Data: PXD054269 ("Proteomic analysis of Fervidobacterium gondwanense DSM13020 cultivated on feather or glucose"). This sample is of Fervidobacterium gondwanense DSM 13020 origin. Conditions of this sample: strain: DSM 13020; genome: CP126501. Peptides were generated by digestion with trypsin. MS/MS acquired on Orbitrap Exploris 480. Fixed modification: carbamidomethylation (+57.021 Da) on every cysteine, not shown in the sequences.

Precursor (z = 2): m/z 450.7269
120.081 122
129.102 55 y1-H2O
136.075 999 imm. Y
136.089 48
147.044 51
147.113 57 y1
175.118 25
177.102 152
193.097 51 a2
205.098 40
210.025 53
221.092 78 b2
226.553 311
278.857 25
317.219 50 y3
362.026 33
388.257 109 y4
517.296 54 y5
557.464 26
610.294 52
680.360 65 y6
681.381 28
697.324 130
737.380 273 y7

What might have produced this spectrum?
YGYEAGIK (0.99)

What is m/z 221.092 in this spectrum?
m/z 221.092 corresponds to b2, i.e. the first 2 residues (YG), charge 1+.

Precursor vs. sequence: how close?
By calculation the m/z is 450.7267, which means an error of +0.4 ppm.

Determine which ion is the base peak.
m/z 136.075, ion imm. Y, the immonium ion of tyrosine.

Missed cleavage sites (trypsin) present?
There are none.